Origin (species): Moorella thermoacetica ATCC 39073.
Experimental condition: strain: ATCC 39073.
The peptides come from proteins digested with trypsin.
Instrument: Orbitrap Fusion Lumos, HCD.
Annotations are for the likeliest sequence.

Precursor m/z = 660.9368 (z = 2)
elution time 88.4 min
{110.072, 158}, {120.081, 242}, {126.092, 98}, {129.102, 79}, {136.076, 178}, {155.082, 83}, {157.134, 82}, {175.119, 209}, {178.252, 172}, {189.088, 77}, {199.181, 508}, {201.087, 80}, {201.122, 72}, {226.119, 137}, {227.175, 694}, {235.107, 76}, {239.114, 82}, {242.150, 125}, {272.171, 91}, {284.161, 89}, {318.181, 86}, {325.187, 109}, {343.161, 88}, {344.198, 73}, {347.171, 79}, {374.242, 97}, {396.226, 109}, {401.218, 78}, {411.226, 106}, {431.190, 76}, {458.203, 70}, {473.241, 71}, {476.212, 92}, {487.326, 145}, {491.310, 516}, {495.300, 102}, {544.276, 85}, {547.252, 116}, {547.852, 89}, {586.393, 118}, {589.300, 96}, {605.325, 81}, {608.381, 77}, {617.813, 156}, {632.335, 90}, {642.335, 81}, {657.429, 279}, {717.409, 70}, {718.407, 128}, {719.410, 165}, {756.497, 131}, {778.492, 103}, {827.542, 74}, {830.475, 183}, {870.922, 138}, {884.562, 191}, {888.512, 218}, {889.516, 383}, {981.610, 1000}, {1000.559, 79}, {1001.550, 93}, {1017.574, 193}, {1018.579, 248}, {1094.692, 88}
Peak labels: 374.242: y3 +K(ac)GK; 487.326: y4 +L; 586.393: y5 +V; 657.429: y6 +A; 756.497: y7 +V; 827.542: y8 +A; 884.562: y9 +G; 981.610: y10 +P; 491.310: y10 2+; 1094.692: y11 +I; 547.852: y11 2+; 227.175: b2 +II; 129.102: y1-H2O; 199.181: a2; 226.119: int PGA; 242.150: int AVA; 325.187: int PGAV; 396.226: int PGAVA; 126.092: imm K(ac)-NH3
Leading candidate: IIIPGAVAVLK(ac)GK (80%); else IIIPGAVAVLKGK(ac) (5%)
Too few site-determining ions to place the modification firmly.
Measured neutral mass: 1319.859 Da